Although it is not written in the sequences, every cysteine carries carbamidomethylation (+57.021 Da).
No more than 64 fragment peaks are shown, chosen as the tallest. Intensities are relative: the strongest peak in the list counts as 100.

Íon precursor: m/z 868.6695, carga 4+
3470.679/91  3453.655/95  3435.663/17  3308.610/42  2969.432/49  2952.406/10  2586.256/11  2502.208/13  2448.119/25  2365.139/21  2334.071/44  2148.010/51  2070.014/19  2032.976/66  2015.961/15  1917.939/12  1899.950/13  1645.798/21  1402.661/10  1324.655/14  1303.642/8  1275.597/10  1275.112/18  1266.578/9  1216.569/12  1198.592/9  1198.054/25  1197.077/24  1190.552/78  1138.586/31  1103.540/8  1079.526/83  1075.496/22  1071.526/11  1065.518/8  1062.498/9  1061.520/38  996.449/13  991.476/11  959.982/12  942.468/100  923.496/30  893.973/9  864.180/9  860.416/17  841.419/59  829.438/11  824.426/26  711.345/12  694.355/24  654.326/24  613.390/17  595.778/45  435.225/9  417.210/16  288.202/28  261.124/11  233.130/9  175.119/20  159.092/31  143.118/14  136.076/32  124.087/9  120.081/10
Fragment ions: 175.119: y1; 288.202: y2; 694.355: y5; 841.419: y6; 942.468: y7; 1079.526: y8; 1216.569: y9; 1402.661: y10; 829.438: y12++; 1917.939: y14; 2032.976: y15; 2148.010: y16; 2334.071: y17; 2448.119: y18; 1275.112: y19++; 2969.432: y23; 3308.610: y26; 1103.540: y26+++; 261.124: b2; 923.496: b8; 1138.586: b10; 1324.655: b11; 2070.014: b17; 1197.077: b19++; 1061.520: y8-H2O; 1062.498: y8-NH3; 1198.592: y9-H2O; 1899.950: y14-H2O; 2015.961: y15-NH3; 1065.518: y16-H2O++; 1266.578: y19-NH3++; 2952.406: y23-NH3; 1645.798: y26-H2O++; 654.326: b11-NH3++; 711.345: b12-H2O++; 233.130: a2; 864.180: p-H2O++++; 120.081: Imm-F; 136.076: Imm-Y; 159.092: Imm-W
Peptide call: YPIEHGIITNWDDMEK[Methyl]IWHHTFYNELR
Match probability: 70%
Alternatives: YPIE[Methyl]HGIITNWDDMEKIWHHTFYNELR (prob. 10%); another sequence or form (prob. 20%)
Positional isomers that this scan does not fully resolve.
Observed mass: 3470.649 Da

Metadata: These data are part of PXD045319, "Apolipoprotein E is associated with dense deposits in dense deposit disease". The specimen is from Homo sapiens. Conditions of this sample: material: laser-microdissected glomeruli (FFPE kidney biopsy). The digesting enzyme was trypsin.